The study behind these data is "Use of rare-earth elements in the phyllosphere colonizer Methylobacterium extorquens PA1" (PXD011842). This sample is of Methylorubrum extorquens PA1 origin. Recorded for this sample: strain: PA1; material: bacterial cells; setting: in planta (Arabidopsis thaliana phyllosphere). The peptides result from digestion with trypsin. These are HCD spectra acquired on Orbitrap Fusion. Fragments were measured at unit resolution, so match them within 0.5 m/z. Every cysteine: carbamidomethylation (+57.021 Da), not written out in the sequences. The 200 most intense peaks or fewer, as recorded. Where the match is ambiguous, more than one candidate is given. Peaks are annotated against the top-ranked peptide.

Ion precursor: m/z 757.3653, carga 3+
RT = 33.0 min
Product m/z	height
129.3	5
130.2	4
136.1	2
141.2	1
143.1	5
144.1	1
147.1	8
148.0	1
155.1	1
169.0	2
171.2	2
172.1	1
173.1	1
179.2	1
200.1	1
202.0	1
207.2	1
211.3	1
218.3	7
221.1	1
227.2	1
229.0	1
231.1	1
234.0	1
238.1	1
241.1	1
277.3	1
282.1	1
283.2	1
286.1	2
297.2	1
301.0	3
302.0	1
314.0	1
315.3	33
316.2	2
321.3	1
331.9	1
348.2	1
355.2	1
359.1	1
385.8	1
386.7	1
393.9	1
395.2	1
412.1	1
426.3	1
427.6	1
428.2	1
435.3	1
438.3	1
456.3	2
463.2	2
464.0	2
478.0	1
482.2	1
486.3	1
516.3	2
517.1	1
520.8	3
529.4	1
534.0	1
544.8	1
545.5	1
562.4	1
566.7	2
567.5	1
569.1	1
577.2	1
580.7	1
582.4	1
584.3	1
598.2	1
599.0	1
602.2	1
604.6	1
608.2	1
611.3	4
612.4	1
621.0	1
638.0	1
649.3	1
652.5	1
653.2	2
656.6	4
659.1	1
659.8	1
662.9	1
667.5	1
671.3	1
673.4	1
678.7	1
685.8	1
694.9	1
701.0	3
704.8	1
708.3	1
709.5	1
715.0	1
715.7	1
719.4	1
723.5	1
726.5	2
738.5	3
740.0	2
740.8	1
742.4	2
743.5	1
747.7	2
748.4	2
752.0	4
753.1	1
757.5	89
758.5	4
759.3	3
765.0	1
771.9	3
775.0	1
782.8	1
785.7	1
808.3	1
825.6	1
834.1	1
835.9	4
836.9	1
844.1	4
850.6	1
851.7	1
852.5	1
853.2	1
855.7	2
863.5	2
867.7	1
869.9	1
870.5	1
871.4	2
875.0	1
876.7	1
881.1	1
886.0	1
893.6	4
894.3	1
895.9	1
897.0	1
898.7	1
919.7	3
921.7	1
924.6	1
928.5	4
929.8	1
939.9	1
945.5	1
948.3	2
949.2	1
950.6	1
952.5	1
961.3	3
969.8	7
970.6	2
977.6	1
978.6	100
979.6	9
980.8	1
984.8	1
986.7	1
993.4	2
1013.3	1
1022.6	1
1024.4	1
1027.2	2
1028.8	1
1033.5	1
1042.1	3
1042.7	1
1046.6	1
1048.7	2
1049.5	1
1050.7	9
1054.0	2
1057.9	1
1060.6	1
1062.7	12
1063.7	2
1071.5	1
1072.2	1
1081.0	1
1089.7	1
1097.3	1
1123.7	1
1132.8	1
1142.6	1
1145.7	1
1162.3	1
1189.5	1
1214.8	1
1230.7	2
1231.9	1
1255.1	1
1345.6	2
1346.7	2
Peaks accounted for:
  143.1 a2
  147.1 y1
  171.2 b2
  218.3 y2
  315.3 y3
  520.8 y10++
  738.5 y20+++
  844.1 b15++
  928.5 y17++
  978.6 b18++
  1027.2 b19++
  1050.7 y19++
  1062.7 b20++
  1230.7 b11
  1345.6 b12
  1346.7 b12 isotope
Top hit: GIDENGRPIYDDANRPGDPAK [99%]
Mods: none
Formula: C95H148N30O35
Monoisotopic mass: 2269.0723 Da
Share of listed intensity explained: 38%
Bond coverage: 9 of 20
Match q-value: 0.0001
Residues the ladder does not order: D3-E4, N5-D11, A13-R15, P16-D18